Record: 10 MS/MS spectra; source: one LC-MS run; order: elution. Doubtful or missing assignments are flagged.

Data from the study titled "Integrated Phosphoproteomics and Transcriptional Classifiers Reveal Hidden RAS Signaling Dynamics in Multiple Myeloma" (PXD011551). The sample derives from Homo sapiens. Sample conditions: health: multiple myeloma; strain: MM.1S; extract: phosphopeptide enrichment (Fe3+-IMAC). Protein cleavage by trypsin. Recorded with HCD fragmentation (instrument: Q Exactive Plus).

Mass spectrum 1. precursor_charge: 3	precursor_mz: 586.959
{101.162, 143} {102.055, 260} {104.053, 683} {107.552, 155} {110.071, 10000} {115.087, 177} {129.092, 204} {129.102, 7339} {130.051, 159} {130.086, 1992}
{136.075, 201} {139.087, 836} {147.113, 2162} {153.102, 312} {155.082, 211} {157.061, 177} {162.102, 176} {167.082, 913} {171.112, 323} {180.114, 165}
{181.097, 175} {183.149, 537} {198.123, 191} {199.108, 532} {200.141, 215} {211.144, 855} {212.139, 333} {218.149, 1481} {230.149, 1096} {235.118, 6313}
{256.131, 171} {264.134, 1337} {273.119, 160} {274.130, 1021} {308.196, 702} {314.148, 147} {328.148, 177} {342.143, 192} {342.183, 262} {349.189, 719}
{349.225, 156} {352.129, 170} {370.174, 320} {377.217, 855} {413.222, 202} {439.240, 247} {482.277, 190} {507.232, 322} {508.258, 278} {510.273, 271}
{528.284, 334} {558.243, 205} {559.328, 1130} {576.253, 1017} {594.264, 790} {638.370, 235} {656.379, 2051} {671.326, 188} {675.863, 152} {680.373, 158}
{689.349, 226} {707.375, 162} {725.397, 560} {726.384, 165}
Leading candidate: HPTGNSITKS(ph)PPLMAK [good, 85%] / HPTGNSIT(ph)KSPPLMAK [speculative, 10%]
Localization is not certain.
Elemental formula: C73H124N21O25PS | Explained intensity: 80% | Cleavages seen: 8 of 15 | Protein: DENN domain-containing protein 4C (DENND4C, Q5VZ89)
Annotated peaks (best match): 147.11: y_1, 218.15: y_2, 349.19: y_3, 559.33: y_5, 656.38: y_6, 235.12: b_2, 507.23: b_5, 594.26: b_6, 129.10: y_1-18, 130.09: y_1-17, 200.14: y_2-18, 725.40: y_7-98, 576.25: b_6-18, 171.11: PT-28 internal, 181.10: PT-18 internal, 183.15: PL-28 internal, 199.11: PT internal, 211.14: PL internal, 212.14: TK-18 internal, 230.15: TK internal, 256.13: PTG internal, 273.12: TGN internal, 308.20: PPL internal, 342.18: PLM internal, 370.17: PTGN internal, 413.22: PLMA internal, 439.24: PPLM internal, 510.27: PPLMA internal, 104.05: M immonium, 110.07: H immonium

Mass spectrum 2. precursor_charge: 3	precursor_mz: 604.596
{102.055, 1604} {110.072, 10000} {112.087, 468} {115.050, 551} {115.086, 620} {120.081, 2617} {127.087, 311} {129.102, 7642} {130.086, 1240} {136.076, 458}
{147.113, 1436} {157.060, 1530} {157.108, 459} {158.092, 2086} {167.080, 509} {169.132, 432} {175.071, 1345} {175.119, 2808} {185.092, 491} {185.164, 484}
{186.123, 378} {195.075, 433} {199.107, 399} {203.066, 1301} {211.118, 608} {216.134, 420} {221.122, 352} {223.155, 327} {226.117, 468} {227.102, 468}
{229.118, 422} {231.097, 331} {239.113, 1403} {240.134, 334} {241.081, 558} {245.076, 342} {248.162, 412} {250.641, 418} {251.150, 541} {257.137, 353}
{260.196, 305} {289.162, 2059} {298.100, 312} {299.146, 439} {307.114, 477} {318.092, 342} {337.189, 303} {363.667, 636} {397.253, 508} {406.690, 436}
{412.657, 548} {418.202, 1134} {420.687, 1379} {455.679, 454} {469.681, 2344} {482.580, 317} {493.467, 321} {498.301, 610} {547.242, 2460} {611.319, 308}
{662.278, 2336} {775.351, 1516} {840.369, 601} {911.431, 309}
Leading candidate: HFRSS(ph)ENVLDEEGGR [fair, 65%] / HFRS(ph)SENVLDEEGGR [speculative, 35%]
Localization is not certain.
Protein: Microtubule-associated serine/threonine-protein kinase 3 (MAST3, O60307)
Annotated peaks (best match): 175.12: y_1, 289.16: y_3, 418.20: y_4, 547.24: y_5, 662.28: y_6, 775.35: y_7, 221.12: b_3^2, 412.66: b_6^2, 469.68: b_7^2, 157.11: y_1-18, 158.09: y_1-17, 299.15: b_5-98^2, 363.67: b_6-98^2, 840.37: b_7-98, 420.69: b_7-98^2, 257.14: a_2, 115.05: GG internal, 229.12: LD internal, 245.08: DE internal, 102.06: E immonium, 110.07: H immonium, 112.09: R-17 immonium, 120.08: F immonium

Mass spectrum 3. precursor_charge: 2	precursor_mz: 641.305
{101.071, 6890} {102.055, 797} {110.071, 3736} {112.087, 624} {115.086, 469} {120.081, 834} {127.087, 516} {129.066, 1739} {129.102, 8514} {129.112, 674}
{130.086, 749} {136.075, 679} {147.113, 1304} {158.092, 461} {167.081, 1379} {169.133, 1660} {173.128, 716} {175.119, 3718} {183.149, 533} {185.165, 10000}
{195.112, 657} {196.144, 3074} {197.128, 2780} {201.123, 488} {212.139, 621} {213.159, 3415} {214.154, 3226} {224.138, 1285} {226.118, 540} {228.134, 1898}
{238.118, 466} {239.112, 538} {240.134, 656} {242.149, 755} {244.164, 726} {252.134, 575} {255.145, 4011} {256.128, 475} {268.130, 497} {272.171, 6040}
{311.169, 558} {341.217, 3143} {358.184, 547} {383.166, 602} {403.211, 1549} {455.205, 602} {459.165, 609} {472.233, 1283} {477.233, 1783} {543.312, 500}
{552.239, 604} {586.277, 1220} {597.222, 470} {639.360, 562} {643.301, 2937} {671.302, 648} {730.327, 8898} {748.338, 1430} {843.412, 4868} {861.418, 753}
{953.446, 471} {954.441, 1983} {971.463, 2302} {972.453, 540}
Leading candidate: IVQISGNS(ph)MPR [firm, 98%]
Elemental formula: C50H89N16O19PS | Explained intensity: 59% | Cleavages seen: 5 of 10 | Protein: SAFB-like transcription modulator (SLTM, Q9NWH9)
Annotated peaks: 175.12: y_1, 272.17: y_2, 403.21: y_3, 213.16: b_2, 341.22: b_3, 158.09: y_1-17, 255.15: y_2-17, 472.23: y_4-98, 586.28: y_5-98, 643.30: y_6-98, 730.33: y_7-98, 843.41: y_8-98, 971.46: y_9-98, 185.17: a_2, 173.13: IS-28 internal, 201.12: IS internal, 214.15: QI-28 internal, 228.13: VQ internal, 242.15: QI internal, 101.07: Q immonium, 112.09: R-17 immonium, 129.11: R immonium

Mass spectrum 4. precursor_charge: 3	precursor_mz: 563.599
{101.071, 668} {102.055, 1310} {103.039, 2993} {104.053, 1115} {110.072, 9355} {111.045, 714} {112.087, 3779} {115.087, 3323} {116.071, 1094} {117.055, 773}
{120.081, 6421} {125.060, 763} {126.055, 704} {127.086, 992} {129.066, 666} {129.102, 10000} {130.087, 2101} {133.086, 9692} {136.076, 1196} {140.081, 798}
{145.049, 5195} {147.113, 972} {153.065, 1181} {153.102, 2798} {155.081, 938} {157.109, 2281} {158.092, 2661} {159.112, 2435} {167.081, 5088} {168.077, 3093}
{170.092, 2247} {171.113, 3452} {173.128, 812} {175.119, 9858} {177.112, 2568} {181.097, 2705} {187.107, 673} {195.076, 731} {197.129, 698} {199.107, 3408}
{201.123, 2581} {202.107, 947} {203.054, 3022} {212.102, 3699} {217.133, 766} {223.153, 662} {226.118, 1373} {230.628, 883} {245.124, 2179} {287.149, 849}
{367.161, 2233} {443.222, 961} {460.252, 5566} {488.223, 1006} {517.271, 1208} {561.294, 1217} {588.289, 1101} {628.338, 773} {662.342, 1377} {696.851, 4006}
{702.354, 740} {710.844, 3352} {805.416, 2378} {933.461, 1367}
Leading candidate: TPS(ph)SFRQPFTPTSR [good, 95%]
Elemental formula: C71H110N21O25P | Explained intensity: 35% | Cleavages seen: 7 of 13 | Protein: Nuclear pore complex protein Nup107 (NUP107, P57740)
Annotated peaks: 175.12: y_1, 460.25: y_4, 230.63: y_4^2, 561.29: y_5, 805.42: y_7, 933.46: y_8, 662.34: y_11^2, 199.11: b_2, 157.11: y_1-18, 158.09: y_1-17, 245.12: y_2-17, 443.22: y_4-17, 696.85: y_12-98^2, 181.10: b_2-18, 171.11: a_2, 101.07: Q immonium, 112.09: R-17 immonium, 120.08: F immonium

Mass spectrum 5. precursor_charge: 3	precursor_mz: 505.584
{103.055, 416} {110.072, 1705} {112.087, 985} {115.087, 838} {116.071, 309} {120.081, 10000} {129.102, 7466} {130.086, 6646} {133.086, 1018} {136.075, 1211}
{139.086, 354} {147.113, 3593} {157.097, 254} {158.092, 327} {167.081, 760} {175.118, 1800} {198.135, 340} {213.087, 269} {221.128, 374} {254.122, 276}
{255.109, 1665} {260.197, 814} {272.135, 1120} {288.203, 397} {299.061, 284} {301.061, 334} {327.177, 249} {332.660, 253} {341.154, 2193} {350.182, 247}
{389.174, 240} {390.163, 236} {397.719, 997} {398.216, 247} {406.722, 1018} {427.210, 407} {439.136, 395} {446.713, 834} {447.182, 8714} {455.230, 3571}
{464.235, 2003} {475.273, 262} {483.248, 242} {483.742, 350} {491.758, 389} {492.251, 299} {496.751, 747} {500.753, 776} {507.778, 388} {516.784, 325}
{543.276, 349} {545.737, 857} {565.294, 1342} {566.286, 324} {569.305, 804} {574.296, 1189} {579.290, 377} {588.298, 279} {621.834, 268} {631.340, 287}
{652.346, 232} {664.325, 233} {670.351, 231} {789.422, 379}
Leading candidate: DRS(ph)PSRLDTFLK [good, 95%]
Elemental formula: C62H104N19O23P | Explained intensity: 55% | Cleavages seen: 5 of 11 | Protein: Centrosomal protein of 135 kDa (CEP135, Q66GS9)
Annotated peaks: 147.11: y_1, 260.20: y_2, 272.14: b_2, 439.14: b_3, 390.16: b_6^2, 129.10: y_1-18, 130.09: y_1-17, 254.12: b_2-18, 255.11: b_2-17, 341.15: b_3-98, 397.72: b_7-98^2, 455.23: b_8-98^2, 545.74: b_9-18^2, 579.29: b_10-98^2, 569.31: PSRLD internal, 670.35: PSRLDT internal, 112.09: R-17 immonium, 120.08: F immonium

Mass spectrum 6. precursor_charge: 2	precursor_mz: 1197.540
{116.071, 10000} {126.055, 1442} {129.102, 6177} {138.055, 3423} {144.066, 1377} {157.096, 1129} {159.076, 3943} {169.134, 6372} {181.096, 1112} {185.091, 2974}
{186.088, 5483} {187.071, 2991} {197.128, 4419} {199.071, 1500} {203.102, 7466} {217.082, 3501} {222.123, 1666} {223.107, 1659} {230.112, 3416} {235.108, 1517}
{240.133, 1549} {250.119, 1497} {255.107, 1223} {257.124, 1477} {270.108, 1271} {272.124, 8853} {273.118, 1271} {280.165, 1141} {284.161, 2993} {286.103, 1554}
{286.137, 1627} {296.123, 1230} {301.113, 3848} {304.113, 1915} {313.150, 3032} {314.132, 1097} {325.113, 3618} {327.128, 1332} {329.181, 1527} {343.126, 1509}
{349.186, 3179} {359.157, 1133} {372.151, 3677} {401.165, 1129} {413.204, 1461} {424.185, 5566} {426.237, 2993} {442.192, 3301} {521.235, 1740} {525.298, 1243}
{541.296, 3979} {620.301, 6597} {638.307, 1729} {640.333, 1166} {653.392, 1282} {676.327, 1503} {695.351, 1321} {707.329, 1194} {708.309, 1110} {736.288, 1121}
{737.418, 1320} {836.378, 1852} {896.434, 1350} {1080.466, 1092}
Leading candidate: VGDST(ph)PVSEKPVSAAVDANASESP [fair, 75%] / VGDS(ph)TPVSEKPVSAAVDANASESP [speculative, 5%] / VGDSTPVS(ph)EKPVSAAVDANASESP [speculative, 5%]
Localization is not certain.
Protein: Golgi reassembly-stacking protein 2 (GORASP2, Q9H8Y8)
Annotated peaks (best match): 116.07: y_1, 203.10: y_2, 157.10: b_2, 272.12: b_3, 359.16: b_4, 736.29: b_7, 1080.47: b_10, 185.09: y_2-18, 314.13: y_3-18, 401.17: y_4-18, 442.19: b_5-98, 638.31: b_7-98, 129.10: a_2, 230.11: SAA internal, 255.11: NAS-18 internal, 257.12: ANA internal, 273.12: NAS internal, 284.16: PVS internal, 286.10: SES-18 internal, 286.14: AVD internal, 301.11: DAN internal, 304.11: SES internal, 329.18: VSAA internal, 372.15: DANA internal, 413.20: PVSE internal, 426.24: PVSAA internal, 541.30: PVSEK internal

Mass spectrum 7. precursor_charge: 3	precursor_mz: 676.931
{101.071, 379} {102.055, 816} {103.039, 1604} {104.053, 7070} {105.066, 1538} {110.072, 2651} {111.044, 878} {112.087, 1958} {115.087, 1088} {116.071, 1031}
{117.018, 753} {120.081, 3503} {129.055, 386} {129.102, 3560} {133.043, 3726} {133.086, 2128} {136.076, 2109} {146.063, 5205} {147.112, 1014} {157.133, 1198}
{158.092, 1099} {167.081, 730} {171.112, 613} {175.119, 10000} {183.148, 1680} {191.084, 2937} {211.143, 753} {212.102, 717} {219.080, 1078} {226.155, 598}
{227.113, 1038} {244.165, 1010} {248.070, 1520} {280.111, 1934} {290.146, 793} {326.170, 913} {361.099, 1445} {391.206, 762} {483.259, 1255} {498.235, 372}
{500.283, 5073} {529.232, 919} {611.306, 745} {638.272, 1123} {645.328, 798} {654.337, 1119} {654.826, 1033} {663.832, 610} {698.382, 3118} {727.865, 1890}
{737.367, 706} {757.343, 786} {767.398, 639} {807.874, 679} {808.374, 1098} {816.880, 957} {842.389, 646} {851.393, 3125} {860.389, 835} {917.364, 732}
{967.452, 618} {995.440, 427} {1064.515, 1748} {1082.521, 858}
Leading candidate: MS(ph)C(cam)FSRPSMS(ph)PTPLDR [tentative, 40%] / MSC(cam)FS(ph)RPSMS(ph)PTPLDR [speculative, 30%] / MSC(cam)FSRPS(ph)MS(ph)PTPLDR [speculative, 15%]
Localization is not certain.
Protein: Serine/arginine repetitive matrix protein 2 (SRRM2, Q9UQ35)
Annotated peaks (best match): 175.12: y_1, 290.15: y_2, 500.28: y_4, 698.38: y_6, 158.09: y_1-17, 483.26: y_4-17, 767.40: y_7-98, 1082.52: y_10-98, 816.88: y_14-98^2, 361.10: b_3-98, 326.17: PLD internal, 391.21: FSR internal, 104.05: M immonium, 112.09: R-17 immonium, 120.08: F immonium, 133.04: C(cam) immonium

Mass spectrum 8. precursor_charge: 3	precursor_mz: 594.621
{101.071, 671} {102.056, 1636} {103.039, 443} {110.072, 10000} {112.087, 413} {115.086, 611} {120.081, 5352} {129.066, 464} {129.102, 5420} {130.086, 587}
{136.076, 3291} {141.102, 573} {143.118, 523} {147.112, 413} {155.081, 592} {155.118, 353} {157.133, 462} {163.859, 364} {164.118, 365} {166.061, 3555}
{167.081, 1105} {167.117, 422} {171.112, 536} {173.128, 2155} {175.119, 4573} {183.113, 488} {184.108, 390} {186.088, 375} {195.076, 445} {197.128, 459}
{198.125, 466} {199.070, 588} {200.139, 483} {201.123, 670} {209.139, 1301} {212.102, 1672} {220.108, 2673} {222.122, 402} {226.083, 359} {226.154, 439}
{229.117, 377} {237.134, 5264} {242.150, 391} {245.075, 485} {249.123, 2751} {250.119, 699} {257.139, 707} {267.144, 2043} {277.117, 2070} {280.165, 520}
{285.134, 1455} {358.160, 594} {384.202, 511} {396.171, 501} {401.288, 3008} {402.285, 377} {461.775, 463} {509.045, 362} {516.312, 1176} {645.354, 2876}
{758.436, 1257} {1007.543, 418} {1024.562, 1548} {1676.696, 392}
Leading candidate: VHFEESS(ph)KLEDLLR [tentative, 50%] / VHFEES(ph)SKLEDLLR [tentative, 45%]
Localization is not certain.
Protein: X-ray repair cross-complementing protein 6 (XRCC6, P12956)
Annotated peaks (best match): 175.12: y_1, 401.29: y_3, 516.31: y_4, 645.35: y_5, 758.44: y_6, 237.13: b_2, 384.20: b_3, 209.14: a_2, 201.12: DL-28 internal, 229.12: DL internal, 245.08: ED internal, 249.12: FE-28 internal, 257.14: HF-28 internal, 277.12: FE internal, 285.13: HF internal, 358.16: LED internal, 102.06: E immonium, 110.07: H immonium, 112.09: R-17 immonium, 120.08: F immonium

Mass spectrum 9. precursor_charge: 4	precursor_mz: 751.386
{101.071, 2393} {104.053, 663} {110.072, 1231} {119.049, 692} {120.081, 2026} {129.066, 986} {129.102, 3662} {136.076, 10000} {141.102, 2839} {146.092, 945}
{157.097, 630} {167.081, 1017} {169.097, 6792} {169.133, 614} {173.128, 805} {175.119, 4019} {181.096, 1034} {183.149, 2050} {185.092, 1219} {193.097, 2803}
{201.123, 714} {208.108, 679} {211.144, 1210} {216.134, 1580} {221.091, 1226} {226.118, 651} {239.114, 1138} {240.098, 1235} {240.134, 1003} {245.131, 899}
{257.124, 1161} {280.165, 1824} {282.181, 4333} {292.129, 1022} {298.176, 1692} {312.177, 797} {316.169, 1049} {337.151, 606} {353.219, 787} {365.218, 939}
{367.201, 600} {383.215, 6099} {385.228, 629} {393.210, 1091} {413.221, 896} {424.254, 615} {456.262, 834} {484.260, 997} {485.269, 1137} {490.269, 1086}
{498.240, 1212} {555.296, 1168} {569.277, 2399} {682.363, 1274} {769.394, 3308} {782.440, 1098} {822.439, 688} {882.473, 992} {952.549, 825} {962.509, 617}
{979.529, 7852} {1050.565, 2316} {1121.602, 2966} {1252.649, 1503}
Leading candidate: SKSLS(ph)PSLLGYQQPALMAAPLSLADAHR [fair, 70%] / SKS(ph)LSPSLLGYQQPALMAAPLSLADAHR [speculative, 20%] / SKSLSPS(ph)LLGYQQPALMAAPLSLADAHR [speculative, 10%]
Localization is not certain.
Protein: Nuclear factor of activated T-cells, cytoplasmic 2 (NFATC2, Q13469)
Annotated peaks (best match): 175.12: y_1, 312.18: y_2, 383.22: y_3, 498.24: y_4, 569.28: y_5, 682.36: y_6, 769.39: y_7, 882.47: y_8, 979.53: y_9, 490.27: y_9^2, 1050.57: y_10, 1121.60: y_11, 1252.65: y_12, 216.13: b_2, 292.13: b_5^2, 962.51: y_9-17, 822.44: y_16-18^2, 485.27: b_5-98, 782.44: b_8-98, 952.55: b_10-98, 141.10: PA-28 internal, 157.10: PS-28 internal, 167.08: PS-18 internal, 169.10: PA internal, 173.13: SL-28 internal, 183.15: PL-28 internal, 185.09: PS internal, 193.10: GY-28 internal, 201.12: SL internal, 211.14: PL internal, 221.09: GY internal, 226.12: QP internal, 240.13: AAP internal, 245.13: LM internal, 257.12: QQ internal, 280.17: PSL-18 internal, 282.18: PAL internal, 298.18: PSL internal, 316.17: ALM internal, 353.22: AAPL internal, 413.22: PALM internal, 484.26: PALMA internal, 555.30: PALMAA internal, 101.07: Q immonium, 104.05: M immonium, 110.07: H immonium, 136.08: Y immonium

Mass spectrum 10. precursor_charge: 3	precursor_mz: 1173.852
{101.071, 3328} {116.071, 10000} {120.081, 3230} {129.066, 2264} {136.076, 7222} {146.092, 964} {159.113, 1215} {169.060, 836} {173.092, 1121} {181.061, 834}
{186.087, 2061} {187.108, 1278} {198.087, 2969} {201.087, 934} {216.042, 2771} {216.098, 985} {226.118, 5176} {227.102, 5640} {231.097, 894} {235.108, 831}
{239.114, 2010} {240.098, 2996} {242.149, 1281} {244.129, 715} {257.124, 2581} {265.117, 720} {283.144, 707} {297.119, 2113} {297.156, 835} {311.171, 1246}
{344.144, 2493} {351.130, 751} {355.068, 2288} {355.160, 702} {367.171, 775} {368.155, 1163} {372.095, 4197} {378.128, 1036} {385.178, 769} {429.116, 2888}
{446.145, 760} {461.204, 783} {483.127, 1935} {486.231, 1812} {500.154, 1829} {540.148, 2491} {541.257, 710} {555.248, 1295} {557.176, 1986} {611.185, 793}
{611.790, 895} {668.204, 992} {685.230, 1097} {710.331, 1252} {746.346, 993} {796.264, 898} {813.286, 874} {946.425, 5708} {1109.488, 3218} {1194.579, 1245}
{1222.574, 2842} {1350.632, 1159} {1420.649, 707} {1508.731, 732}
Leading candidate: AEERPTFDYLQS(ph)VLDDFYTATEGQYQQQP [fair, 70%] / AEERPTFDYLQSVLDDFYTAT(ph)EGQYQQQP [speculative, 5%] / AEERPTFDYLQSVLDDFYT(ph)ATEGQYQQQP [speculative, 5%]
Localization is not certain.
Annotated peaks (best match): 116.07: y_1, 244.13: y_2, 201.09: b_2, 486.23: b_4, 946.43: b_8, 1109.49: b_9, 555.25: b_9^2, 1222.57: b_10, 611.79: b_10^2, 1350.63: b_11, 226.12: y_2-18, 227.10: y_2-17, 355.16: y_3-17, 235.11: b_4-17^2, 710.33: b_12-98^2, 173.09: a_2, 1194.58: a_10, 344.14: LDD internal, 378.13: DDF internal, 461.20: PTFD internal, 101.07: Q immonium, 120.08: F immonium, 136.08: Y immonium